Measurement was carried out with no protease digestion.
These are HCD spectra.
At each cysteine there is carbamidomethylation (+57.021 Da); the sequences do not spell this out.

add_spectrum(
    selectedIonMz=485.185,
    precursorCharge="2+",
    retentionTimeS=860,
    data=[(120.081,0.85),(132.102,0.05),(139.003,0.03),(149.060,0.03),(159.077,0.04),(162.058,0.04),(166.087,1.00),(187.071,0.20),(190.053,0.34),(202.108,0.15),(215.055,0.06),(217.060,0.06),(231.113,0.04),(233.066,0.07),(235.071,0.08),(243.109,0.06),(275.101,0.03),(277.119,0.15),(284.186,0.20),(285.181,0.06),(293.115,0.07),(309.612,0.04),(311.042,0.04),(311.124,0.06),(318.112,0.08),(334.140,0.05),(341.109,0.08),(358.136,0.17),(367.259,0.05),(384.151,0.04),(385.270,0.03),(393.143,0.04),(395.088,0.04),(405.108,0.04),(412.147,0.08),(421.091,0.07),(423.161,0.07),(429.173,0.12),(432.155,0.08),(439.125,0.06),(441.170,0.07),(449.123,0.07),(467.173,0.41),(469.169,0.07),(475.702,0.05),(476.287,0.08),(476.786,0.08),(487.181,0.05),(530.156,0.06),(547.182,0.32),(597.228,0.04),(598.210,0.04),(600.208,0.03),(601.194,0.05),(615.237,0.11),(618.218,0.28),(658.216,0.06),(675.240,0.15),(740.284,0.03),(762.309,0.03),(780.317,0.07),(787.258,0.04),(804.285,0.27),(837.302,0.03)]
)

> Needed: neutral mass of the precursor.
Neutral mass: 968.355 Da; formula: (m/z − 1.00728) × 2.

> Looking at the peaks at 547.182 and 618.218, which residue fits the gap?
The match is alanine (A): gap 71.036, residue mass 71.037.

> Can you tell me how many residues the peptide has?
It contains 8 residues.

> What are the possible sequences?
[+42.0106]-M[+15.9949]QNDAGEF [0.99]

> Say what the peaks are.
imm(F) 120.08
int(DA-28) 159.08
a1 162.06
y1 166.09
int(DA) 187.07
b1 190.05
int(QN) 243.11
y2-18 277.12
b2 318.11
y3-18 334.14
int(QND) 358.14
int(QNDA) 429.17
b3 432.16
b4-17 530.16
b4 547.18
b5-18 600.21
b5-17 601.19
b5 618.22
b6-17 658.22
b6 675.24
b7-64 740.28
y7-18 762.31
y7 780.32
b7-17 787.26
b7 804.29

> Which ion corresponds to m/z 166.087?
m/z 166.087 is identified as y1, representing the last residue (F), charge 1+.